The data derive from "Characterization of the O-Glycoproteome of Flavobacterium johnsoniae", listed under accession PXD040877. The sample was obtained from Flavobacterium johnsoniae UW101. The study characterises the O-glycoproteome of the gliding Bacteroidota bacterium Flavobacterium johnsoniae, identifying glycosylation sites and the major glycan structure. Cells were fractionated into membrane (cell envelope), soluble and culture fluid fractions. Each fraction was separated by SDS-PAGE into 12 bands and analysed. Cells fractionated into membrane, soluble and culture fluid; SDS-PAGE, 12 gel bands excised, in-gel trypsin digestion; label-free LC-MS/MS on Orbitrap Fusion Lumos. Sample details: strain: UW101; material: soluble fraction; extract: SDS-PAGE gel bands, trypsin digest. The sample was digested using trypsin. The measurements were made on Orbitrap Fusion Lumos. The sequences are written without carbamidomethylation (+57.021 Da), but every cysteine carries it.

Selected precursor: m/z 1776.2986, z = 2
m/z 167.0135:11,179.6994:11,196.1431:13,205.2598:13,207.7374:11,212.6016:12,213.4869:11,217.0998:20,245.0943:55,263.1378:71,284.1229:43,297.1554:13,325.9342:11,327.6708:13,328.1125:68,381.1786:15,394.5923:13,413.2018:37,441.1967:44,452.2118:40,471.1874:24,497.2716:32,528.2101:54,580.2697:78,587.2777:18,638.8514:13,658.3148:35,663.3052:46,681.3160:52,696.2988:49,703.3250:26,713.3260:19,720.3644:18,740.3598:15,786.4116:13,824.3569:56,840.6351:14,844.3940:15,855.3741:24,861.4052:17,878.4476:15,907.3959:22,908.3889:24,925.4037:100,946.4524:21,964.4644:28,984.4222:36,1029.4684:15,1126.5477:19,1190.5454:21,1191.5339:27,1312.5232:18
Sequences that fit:
1. [+42.0106]-MAPEGPAQTPSVPAAEAFAPATNLNEDEPDDLPF: toss-up
Precursor neutral mass: 3550.583 Da
Matched peaks:
a2: 217.0998
b2: 245.0943
y2: 263.1378
internal-PEG: 284.1229
internal-PAQ: 297.1554
internal-PDD: 328.1125
internal-PDDL: 441.1967
internal-PEGPA: 452.2118
b4: 471.1874
internal-PATNL: 497.2716
b5: 528.2101
internal-PEGPAQ: 580.2697
internal-PAAEAF: 587.2777
b7: 696.2988
y6: 703.3250
b8: 824.3569
b9-H2O: 907.3959
b9: 925.4037
b12-H2O: 1190.5454
b12-NH3: 1191.5339